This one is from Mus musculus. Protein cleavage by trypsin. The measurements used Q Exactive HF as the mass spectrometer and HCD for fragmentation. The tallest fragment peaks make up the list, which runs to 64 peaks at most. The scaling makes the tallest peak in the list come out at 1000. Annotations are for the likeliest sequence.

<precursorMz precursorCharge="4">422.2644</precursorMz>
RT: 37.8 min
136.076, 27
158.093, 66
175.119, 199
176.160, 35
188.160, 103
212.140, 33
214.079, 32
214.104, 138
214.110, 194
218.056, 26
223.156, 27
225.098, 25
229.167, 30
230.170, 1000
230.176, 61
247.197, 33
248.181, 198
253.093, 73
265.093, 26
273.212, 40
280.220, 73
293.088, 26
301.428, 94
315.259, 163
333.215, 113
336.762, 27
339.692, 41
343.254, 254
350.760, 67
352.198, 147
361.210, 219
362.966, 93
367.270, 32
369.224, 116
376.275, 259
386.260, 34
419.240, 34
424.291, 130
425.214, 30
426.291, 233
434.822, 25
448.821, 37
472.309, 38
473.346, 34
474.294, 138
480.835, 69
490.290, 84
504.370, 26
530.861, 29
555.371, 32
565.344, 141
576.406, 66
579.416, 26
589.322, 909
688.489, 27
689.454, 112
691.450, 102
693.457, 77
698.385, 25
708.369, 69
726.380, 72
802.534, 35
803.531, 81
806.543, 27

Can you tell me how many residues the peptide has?
Length: 8 residues.

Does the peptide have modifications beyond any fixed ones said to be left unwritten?
Yes. The peptide carries the following: a TMT 6/10/11-plex tag on the N-terminus, a TMT 6/10/11-plex tag on K7 and a TMT 6/10/11-plex tag on K8.

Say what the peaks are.
y1 +K(tmt) 376.275
y2 2+ +K(tmt) 367.270
y3 2+ +N 424.291
y4 2+ +L 480.835
b1 +(tmt)-M 361.210
b2 +L 474.294
b3 +D 589.322
b4 +H 726.380
b4-H2O 708.369
a1 333.215
a4 698.385
cleaved tag 230.170

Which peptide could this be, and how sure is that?
(tmt)-MLDHLNK(tmt)K(tmt) [0.99]

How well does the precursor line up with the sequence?
The m/z calculates to 422.2639, so the error is +1.1 ppm.